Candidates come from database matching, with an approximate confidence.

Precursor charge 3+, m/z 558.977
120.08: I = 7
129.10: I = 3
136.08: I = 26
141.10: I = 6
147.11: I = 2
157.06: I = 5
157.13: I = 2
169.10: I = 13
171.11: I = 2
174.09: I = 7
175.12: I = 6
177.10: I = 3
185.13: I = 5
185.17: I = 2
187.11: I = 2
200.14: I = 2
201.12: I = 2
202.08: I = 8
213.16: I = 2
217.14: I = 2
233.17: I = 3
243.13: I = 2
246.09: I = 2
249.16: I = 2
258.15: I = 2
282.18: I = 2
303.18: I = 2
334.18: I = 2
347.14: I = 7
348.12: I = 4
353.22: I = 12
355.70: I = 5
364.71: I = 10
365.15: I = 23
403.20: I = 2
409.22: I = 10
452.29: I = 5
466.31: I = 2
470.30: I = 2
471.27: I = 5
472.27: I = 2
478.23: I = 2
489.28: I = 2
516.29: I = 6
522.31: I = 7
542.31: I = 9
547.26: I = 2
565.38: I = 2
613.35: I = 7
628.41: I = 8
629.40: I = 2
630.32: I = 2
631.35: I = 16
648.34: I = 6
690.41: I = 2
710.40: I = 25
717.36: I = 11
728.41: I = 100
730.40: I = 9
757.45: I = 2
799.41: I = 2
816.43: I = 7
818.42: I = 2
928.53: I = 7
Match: NSYLGLVSLPAASVAGR
Confidence: high, 99%
Modified residues: none | Elemental formula: C74H123N21O23 | Calculated monoisotopic mass: 1673.9101 Da | Matched intensity: 74% | Cleavages seen: 10 of 16 | From protein: Disabled homolog 2-interacting protein (DAB2IP, Q5VWQ8) | Taxon: Homo sapiens
Fragment assignments: 136.08 imm. Y; 141.10 int(PA-CO); 169.10 int(PA); 171.11 int(LG); 174.09 a2; 175.12 y1; 185.17 int(LV-CO); 187.11 int(VS); 201.12 int(SL); 202.08 b2; 213.16 int(LV); 258.15 int(ASV); 282.18 int(LPA); 303.18 y3; 334.18 int(YLG); 347.14 b3-H2O; 348.12 b3-NH3; 353.22 int(LPAA); 355.70 y8-H2O^2+; 364.71 y8^2+; 365.15 b3; 471.27 y5-H2O; 478.23 b4; 489.28 y5; 542.31 y6-H2O; 613.35 y7-H2O; 630.32 b6-H2O; 631.35 y7; 648.34 b6; 710.40 y8-H2O; 728.41 y8; 816.43 b8-H2O; 928.53 y10

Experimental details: Source organism: Homo sapiens. For digestion, trypsin was used. Fragmentation method: HCD.